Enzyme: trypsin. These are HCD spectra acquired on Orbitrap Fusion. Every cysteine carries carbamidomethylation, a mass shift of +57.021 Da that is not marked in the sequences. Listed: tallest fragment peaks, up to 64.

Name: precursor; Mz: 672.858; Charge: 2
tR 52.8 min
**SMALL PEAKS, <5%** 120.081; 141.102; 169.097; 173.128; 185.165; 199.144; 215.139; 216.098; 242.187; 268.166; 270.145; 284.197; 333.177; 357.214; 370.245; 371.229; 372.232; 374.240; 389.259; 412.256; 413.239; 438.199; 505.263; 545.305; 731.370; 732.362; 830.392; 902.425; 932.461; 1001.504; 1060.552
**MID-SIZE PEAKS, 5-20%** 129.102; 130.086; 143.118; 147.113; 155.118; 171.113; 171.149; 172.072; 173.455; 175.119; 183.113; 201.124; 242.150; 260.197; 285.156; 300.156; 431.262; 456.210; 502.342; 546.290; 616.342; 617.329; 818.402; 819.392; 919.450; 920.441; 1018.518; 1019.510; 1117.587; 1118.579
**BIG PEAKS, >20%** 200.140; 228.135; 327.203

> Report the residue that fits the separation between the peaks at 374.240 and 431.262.
They sit 57.022 apart, and that matches glycine (G) (residue mass 57.021).

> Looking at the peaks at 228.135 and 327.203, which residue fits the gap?
Difference 99.068, in line with valine (V) (residue mass 99.068).

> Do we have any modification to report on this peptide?
No.

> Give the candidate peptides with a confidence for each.
NIVVTSDANGNIK
Assignment confidence: 99%

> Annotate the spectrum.
y1 (147.113); y2 (260.197); y3 (374.240); y4 (431.262); y5 (545.305); y6 (616.342); y7 (731.370); y8 (818.402); y9 (919.450); y10 (1018.518); y11 (1117.587); b2 (228.135); b3 (327.203); y1-H2O (129.102); y1-NH3 (130.086); y2-H2O (242.187); y3-NH3 (357.214); y9-NH3 (902.425); a2 (200.140); int. VV-CO (171.149); int. NG (172.072); int. VT-CO (173.128); int. VT-H2O (183.113); int. VV (199.144); int. VT (201.124); int. GNI (285.156)